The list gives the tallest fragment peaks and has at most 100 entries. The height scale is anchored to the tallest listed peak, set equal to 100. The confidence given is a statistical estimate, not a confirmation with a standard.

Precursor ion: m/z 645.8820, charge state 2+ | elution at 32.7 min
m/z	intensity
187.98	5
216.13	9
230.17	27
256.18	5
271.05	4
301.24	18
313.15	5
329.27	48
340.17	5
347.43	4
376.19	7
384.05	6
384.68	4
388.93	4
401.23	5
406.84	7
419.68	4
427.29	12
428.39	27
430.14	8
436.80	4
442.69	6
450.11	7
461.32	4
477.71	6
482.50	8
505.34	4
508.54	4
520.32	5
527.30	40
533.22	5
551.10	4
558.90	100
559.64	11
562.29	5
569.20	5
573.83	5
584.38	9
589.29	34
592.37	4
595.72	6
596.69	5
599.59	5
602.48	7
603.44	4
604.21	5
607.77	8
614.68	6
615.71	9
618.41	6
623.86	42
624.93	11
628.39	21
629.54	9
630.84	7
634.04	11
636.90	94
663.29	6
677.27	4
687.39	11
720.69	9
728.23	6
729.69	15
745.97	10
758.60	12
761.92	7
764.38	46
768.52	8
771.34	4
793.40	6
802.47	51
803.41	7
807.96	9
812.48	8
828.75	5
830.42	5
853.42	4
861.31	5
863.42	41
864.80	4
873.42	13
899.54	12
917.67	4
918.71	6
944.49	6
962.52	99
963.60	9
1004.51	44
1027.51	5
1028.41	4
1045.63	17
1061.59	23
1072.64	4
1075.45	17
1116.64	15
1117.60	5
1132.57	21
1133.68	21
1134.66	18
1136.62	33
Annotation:
461.32	y4
562.29	y5
663.29	y6
764.38	y7
863.42	y8
962.52	y9
329.27	b1
428.39	b2
527.30	b3
628.39	b4
830.42	b6
917.67	b7
1045.63	b8
1116.64	b9
944.49	y9-H2O
812.48	b6-H2O
899.54	b7-H2O
1027.51	b8-H2O
301.24	a1
636.90	p-H2O++
629.54	b4 isotope
963.60	y9 isotope
1028.41	b8-H2O isotope
1117.60	b9 isotope
Sequences that fit: {"[TMT6plex]-VVVTTTSQAR": "99%"}
PTMs: a TMT 6/10/11-plex tag on the N-terminus
Chemical formula: C52[13C]4H100N15[15N]O18
Precursor error: -0.9 ppm
Share of listed intensity explained: 39%
Cleavages seen: 9 of 9
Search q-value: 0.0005
Protein: 3'-5' exoribonuclease HELZ2 (HELZ2, Q9BYK8)
Protein positions: 890-899
Species: Homo sapiens
Stretches of unproven order: none

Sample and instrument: Sample source (organism): Homo sapiens. Sample conditions: fraction: 2. The enzyme used for digestion was trypsin. Instrument: Orbitrap Fusion Lumos (fragmentation by CID). MS2 resolution: low (0.5 m/z tolerance).